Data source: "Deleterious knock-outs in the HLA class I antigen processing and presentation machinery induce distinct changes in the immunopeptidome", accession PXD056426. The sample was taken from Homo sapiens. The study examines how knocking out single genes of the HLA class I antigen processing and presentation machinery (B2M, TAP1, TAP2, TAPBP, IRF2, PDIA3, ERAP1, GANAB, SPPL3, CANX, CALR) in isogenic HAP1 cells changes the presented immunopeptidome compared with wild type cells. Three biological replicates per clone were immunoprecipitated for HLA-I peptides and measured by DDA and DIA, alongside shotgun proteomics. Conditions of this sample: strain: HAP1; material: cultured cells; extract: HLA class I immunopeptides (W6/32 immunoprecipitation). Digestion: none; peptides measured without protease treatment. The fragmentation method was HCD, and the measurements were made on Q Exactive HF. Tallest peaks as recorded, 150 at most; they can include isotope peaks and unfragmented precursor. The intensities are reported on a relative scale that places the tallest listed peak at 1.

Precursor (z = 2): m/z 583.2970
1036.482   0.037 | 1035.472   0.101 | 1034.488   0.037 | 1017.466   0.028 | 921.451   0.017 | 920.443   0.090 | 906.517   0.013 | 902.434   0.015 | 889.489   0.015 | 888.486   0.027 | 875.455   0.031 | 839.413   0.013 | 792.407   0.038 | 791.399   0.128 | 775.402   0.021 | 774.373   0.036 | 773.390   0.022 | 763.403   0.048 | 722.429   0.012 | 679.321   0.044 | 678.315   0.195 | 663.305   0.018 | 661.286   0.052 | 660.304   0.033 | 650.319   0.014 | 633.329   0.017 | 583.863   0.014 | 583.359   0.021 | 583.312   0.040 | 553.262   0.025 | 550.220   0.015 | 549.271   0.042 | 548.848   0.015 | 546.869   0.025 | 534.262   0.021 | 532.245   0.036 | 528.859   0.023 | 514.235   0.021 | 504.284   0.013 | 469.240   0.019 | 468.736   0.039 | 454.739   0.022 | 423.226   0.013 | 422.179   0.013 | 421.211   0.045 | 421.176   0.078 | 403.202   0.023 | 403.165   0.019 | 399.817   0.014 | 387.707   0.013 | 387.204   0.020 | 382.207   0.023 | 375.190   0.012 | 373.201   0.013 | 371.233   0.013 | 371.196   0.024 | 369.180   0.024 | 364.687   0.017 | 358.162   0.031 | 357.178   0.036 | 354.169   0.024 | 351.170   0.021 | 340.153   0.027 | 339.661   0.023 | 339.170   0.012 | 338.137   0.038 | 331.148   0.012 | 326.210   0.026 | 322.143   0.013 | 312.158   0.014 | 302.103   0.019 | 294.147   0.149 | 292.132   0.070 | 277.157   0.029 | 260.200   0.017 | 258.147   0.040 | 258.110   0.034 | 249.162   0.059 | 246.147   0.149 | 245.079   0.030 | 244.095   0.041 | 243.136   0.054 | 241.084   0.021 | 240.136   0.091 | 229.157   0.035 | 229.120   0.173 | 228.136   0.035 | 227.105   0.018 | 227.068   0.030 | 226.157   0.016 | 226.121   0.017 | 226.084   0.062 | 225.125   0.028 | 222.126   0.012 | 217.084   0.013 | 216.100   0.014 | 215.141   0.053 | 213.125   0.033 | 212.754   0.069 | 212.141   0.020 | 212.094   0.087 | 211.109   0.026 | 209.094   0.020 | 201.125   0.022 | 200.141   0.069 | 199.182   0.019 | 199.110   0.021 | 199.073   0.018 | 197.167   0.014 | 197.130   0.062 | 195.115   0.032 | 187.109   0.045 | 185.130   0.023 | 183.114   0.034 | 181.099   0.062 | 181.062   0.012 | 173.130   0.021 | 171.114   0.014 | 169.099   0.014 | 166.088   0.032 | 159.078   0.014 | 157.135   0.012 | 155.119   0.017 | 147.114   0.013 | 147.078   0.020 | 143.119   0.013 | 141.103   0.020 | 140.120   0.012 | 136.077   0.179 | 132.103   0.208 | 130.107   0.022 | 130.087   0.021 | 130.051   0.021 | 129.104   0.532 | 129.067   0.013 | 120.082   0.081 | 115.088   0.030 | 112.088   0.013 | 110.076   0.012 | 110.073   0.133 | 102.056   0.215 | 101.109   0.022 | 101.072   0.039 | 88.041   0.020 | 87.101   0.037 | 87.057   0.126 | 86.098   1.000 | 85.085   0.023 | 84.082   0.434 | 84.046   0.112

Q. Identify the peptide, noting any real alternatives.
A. KEYQEIENL (99%)

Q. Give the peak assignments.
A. 86.10 = imm(L/I); 84.08 = imm(K-NH3); 102.06 = imm(E); 132.10 = y1; 678.32 = b5; 136.08 = imm(Y); 229.12 = y2-NH3; 246.15 = y2; 791.40 = b6; 87.06 = imm(N); 84.05 = imm(E-H2O); 240.14 = b2-H2O; 920.44 = b7; 421.18 = int(EYQ); 292.13 = int(YQ); 226.08 = int(EN-H2O); 243.14 = int(EI); 215.14 = int(EI-CO); 661.29 = b5-NH3; 763.40 = a6; 421.21 = b3; 679.32 = b5 isotope; 549.27 = b4; 244.10 = int(EN); 258.15 = b2; 101.07 = imm(Q); 792.41 = b6 isotope; 1034.49 = b8; 87.10 = imm(L/I) isotope; 774.37 = b6-NH3; 532.25 = b4-NH3; 357.18 = y3-H2O; 228.14 = y2-H2O; 258.11 = int(QE); 660.30 = b5-H2O; 358.16 = y3-NH3; 225.13 = int(EI-H2O); 1017.47 = b8-NH3; 371.20 = int(QEI); 339.66 = b5 2+; 403.20 = b3-H2O; 85.09 = imm(K-NH3) isotope; 773.39 = b6-H2O; 101.11 = a1; 534.26 = int(YQEI); 403.17 = int(EYQ-H2O); 921.45 = b7 isotope; 902.43 = b7-H2O; 550.22 = int(EYQE); 650.32 = a5; 216.10 = int(EN-CO); 422.18 = int(EYQ) isotope; 375.19 = y3; 331.15 = b5-NH3 2+